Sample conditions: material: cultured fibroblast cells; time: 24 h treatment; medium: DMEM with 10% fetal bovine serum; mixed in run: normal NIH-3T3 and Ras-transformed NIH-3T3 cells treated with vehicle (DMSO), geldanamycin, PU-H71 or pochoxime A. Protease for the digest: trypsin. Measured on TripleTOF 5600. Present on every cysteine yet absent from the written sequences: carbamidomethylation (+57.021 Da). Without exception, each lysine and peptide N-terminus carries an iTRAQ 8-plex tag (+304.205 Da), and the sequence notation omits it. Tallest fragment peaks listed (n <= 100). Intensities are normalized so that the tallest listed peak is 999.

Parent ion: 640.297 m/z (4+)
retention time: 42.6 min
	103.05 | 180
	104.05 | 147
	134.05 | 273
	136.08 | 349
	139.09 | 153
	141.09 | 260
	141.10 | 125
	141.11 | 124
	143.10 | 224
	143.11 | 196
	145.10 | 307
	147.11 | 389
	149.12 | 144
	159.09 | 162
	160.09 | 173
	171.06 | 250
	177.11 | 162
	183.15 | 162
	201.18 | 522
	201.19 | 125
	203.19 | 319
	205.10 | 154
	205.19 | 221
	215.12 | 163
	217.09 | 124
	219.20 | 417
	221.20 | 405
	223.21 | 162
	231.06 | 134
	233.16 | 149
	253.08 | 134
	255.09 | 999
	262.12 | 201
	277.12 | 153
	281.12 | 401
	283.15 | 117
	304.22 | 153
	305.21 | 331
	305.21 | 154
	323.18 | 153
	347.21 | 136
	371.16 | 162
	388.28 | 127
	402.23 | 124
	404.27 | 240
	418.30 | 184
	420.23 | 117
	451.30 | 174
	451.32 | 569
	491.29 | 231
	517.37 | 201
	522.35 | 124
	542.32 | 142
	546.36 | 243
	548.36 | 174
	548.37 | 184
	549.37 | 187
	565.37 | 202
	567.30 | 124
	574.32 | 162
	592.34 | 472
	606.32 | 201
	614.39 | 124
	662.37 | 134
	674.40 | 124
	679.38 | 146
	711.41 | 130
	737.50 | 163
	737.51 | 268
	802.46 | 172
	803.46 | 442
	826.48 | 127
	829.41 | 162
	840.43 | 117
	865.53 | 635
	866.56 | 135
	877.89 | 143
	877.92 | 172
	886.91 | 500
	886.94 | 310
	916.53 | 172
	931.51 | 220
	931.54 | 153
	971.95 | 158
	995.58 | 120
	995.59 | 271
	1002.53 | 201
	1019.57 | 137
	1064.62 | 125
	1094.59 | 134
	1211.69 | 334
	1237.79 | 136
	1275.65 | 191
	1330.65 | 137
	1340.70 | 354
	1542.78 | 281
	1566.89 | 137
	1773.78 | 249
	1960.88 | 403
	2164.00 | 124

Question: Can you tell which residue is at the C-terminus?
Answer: D = aspartate.

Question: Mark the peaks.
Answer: 134.05 -> y1 +D, 281.12 -> y2 +F, 737.51 -> b1 +K, 866.56 -> b2 +E, 995.59 -> b3 +E, 1211.69 -> b5 +SE, 1340.70 -> b6 +E, 1542.78 -> b8 +SD, 829.41 -> b9^2+ +D, 886.91 -> b10^2+ +D, 1960.88 -> b12 +MG, 1064.62 -> b4-18, 877.92 -> b10-18^2+, 971.95 -> b12-18^2+, 104.05 -> Imm-M, 305.21 -> intact tag

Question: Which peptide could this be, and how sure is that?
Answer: KEESEESDDDMGFGLFD [almost certain, 99%]

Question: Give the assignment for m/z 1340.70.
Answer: m/z 1340.70 corresponds to b6, i.e. the first 6 residues (KEESEE), charge 1+.